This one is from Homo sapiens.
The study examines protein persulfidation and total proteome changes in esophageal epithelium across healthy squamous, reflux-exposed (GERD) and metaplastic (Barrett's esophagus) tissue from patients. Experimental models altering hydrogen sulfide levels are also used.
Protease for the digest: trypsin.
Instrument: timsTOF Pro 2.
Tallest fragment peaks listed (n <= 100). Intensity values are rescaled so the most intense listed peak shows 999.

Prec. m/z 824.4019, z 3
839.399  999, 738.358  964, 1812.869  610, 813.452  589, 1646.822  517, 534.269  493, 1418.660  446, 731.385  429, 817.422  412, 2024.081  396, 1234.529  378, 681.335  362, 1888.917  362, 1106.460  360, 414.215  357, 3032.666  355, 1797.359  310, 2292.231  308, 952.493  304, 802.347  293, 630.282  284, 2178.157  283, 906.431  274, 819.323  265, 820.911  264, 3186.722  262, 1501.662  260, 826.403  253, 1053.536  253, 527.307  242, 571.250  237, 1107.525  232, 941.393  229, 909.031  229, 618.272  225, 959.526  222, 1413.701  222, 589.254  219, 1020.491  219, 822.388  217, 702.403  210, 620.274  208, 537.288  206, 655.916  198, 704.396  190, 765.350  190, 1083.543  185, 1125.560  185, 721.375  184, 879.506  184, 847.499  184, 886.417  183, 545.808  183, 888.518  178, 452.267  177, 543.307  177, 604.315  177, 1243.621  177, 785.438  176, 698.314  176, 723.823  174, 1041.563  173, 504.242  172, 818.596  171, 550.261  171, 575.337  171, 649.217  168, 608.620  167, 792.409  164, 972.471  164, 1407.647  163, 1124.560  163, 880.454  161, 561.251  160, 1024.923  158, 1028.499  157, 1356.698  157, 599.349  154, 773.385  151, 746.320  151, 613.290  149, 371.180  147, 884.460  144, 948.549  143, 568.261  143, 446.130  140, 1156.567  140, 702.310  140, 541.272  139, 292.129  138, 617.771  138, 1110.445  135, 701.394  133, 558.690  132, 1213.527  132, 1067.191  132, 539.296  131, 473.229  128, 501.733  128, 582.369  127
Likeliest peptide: QGTSGGVDTSSEQIATLTGFPDFR
Estimated confidence: very likely, 90%
Modified residues: none
Elemental formula: C105H163N29O40
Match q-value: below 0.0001
From protein: Transforming acidic coiled-coil-containing protein 2 (TACC2, O95359)
Residues: 1386-1409
Taxon: Homo sapiens
Ion assignments: {"534.269": "y_4", "681.335": "y_5", "738.358": "y_6", "839.399": "y_7", "952.493": "y_8", "1053.536": "y_9", "1124.560": "y_10", "702.310": "b_8", "1106.460": "b_12", "1234.529": "b_13", "1418.660": "b_15", "822.388": "y_7-NH3", "826.403": "y_15-NH3²⁺", "1501.662": "b_16-H2O", "1125.560": "y_10 M+1"}